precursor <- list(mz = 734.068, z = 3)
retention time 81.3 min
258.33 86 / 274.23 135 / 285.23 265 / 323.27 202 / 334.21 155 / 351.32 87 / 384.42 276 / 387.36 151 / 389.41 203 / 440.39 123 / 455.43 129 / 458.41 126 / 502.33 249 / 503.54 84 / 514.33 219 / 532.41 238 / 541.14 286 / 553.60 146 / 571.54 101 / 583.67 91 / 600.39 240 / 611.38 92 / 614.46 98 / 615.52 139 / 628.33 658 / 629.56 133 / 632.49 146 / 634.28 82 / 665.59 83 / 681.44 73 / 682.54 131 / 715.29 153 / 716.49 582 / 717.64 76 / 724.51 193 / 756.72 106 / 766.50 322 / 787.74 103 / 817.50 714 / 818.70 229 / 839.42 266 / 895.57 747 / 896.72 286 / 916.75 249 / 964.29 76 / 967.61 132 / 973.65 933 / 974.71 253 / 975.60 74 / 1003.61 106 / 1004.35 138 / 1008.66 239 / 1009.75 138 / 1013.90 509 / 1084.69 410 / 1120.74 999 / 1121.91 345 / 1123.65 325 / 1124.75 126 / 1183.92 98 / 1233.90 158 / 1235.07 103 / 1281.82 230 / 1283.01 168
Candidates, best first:
- [+57.0215]-HGVYNPNKIFGVTTLDIVR (about even)
- H[+57.0215]GVYNPNKIFGVTTLDIVR (less likely)
Same sequence; the site is what is uncertain.
Observed mass: 2199.182 Da
Peak annotations for the first candidate:
274.23,y2
323.27,a3
351.32,b3
387.36,y3
502.33,y4
514.33,b4
541.14,b9(2+)
600.39,a5
614.46,b10(2+)
615.52,y5
628.33,b5
681.44,y12(2+)
716.49,y6
717.64,y6+i
817.50,y7
839.42,b7
916.75,y16-H2O(2+) or y8
964.29,b17(2+)
967.61,b8
973.65,y9
974.71,y9+i
1003.61,y18(2+)
1013.90,b18(2+)
1120.74,y10
1121.91,y10+i
1233.90,y11
1235.07,y11+i

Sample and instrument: Species of origin: Mus musculus. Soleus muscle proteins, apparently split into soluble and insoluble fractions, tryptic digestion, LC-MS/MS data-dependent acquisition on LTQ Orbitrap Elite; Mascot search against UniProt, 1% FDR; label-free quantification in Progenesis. Sample conditions: strain: C57BL/6J; material: soleus muscle; treatment: spaceflight. Digestion was done with trypsin. Instrument = LTQ Orbitrap Elite. Fragments were measured at unit resolution, so match them within 0.5 m/z.